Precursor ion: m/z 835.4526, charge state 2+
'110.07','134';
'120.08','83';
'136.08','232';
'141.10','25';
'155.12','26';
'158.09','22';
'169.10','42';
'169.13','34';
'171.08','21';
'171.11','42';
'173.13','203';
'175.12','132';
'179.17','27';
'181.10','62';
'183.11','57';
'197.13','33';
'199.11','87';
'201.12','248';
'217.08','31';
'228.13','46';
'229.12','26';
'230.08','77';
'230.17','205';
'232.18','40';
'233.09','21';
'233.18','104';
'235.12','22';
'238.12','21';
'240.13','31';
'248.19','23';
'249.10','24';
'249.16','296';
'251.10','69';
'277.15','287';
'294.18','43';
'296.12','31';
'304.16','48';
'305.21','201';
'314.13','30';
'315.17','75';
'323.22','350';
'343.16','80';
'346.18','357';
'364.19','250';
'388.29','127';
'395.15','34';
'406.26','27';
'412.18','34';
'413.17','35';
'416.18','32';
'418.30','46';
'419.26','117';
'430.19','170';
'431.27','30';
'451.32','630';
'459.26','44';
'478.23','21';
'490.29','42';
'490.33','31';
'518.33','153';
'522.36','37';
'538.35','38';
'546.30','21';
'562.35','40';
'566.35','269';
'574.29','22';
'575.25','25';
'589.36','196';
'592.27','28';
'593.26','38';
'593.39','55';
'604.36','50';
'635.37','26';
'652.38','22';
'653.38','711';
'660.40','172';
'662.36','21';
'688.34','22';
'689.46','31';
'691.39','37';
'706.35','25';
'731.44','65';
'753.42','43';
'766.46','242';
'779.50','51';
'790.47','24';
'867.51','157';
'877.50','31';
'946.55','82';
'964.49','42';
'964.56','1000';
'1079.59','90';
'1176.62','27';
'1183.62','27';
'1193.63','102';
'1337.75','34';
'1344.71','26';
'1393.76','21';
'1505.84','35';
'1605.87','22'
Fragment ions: immonium Y (136.08) | internal PT-CO (171.11) | internal SL-CO (173.13) | internal PT-H2O (181.10) | internal SL-H2O (183.11) | internal PT (199.11) | internal SL (201.12) | internal LN (228.13) | internal ND (230.08) | internal YS-H2O (233.09) | a2 (249.16) | internal YS (251.10) | b2 (277.15) | internal DPT-H2O (296.12) | cleaved tag (305.21) | internal DPT (314.13) | internal SLN (315.17) | internal LND (343.16) | b3-H2O (346.18) | b3 (364.19) | internal SLND (430.19) | y1 (451.32) | b4-H2O (459.26) | internal YSLN (478.23) | y2 (566.35) | b5-NH3 (574.29) | y3-H2O (635.37) | y3 (653.38) | b6-H2O (688.34) | b6 (706.35) | y4 (766.46) | y5 (867.51) | y6-H2O (946.55) | y6 (964.56) | y7 (1079.59) | y8 (1193.63) | y10 (1393.76)
Likeliest peptide: LYSLNDPTLSDK(+304.21) [confident]
Modified residues: a TMTpro tag on K12; Chemical formula: C68[13C]7H121N15[15N]2O25; Precursor mass error: +0.7 ppm; Backbone bonds with an ion: 10 of 11; Organism: Python bivittatus; Residues whose order the peaks leave open: L1-Y2

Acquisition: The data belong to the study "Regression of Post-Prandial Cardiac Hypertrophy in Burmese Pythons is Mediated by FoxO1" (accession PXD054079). The material is from Python bivittatus. Experimental condition: material: heart ventricle tissue; mixed: pooled feeding timepoints (TMT multiplex). For digestion, trypsin was used. The mass spectrometer used for acquisition was Q Exactive HF-X. Fragment peaks have been charge-reduced to 1+ wherever their charge could be determined.